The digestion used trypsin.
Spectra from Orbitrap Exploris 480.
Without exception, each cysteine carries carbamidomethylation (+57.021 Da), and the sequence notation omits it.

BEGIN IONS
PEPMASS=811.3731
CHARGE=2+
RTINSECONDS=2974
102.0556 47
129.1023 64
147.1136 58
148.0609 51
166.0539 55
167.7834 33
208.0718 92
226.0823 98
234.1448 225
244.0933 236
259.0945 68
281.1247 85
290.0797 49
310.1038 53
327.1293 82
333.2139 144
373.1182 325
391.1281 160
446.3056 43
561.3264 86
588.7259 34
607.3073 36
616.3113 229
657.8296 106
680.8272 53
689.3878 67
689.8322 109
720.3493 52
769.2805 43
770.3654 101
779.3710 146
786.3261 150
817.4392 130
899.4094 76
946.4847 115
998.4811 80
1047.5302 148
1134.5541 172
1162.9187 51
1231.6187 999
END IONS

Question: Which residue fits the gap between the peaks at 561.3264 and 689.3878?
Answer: Observed difference: 128.0614. Matching residue: glutamine (Q). Residue mass: 128.0586.

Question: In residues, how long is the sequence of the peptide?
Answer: Length: 14 residues.

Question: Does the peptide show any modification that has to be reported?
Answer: Yes, oxidation on M3.

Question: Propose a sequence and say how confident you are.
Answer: ENM(ox)PSTEQQDIVSK
Confidence: 99%
Other possibilities: none

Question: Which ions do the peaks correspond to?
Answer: {"102.0556": "a1", "129.1023": "y1-H2O", "147.1136": "y1", "226.0823": "b2-H2O", "234.1448": "y2", "244.0933": "b2", "327.1293": "b3-CH4SO", "333.2139": "y3", "373.1182": "b3-H2O", "391.1281": "b3", "561.3264": "y5", "607.3073": "y11-H2O²⁺", "616.3113": "y11²⁺", "657.8296": "y12-CH4SO²⁺", "680.8272": "y12-H2O²⁺", "689.3878": "y6", "689.8322": "y12²⁺", "779.3710": "precursor-CH4SO²⁺", "817.4392": "y7", "946.4847": "y8", "1047.5302": "y9", "1134.5541": "y10", "1231.6187": "y11"}